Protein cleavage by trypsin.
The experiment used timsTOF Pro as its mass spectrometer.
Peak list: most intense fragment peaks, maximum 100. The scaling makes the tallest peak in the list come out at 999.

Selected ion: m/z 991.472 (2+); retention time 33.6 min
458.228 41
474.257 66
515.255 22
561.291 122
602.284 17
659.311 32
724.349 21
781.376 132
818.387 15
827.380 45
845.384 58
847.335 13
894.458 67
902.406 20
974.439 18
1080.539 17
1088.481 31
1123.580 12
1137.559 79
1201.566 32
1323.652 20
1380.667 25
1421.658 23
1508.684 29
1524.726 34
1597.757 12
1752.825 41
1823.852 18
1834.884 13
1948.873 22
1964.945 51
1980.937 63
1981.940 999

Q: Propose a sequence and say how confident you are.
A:
1) SAAVQ[+0.9840]GSGWGWLGYSPETK (0.95)

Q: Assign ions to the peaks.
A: 474.257 y4; 561.291 y5; 724.349 y6; 781.376 y7; 894.458 y8; 1080.539 y9; 1137.559 y10; 1323.652 y11; 1380.667 y12; 1524.726 y14; 827.380 y15 2+; 1752.825 y16; 1823.852 y17; 458.228 b5; 515.255 b6; 602.284 b7; 659.311 b8; 845.384 b9; 902.406 b10; 1088.481 b11; 1201.566 b12; 1421.658 b14; 1508.684 b15; 818.387 y15-H2O 2+; 1981.940 precursor

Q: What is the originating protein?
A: Superoxide dismutase [Fe] (L914_17221, W2MI28), residues 138 to 156; it is shared, with other genes numbering 3.

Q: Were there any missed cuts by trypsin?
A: Zero missed sites.

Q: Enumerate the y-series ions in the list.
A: y4, y5, y6, y7, y8, y9, y10, y11, y12, y14, y15, y16 and y17.

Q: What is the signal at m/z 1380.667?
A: m/z 1380.667 corresponds to y12, i.e. the last 12 residues (GWGWLGYSPETK), charge 1+.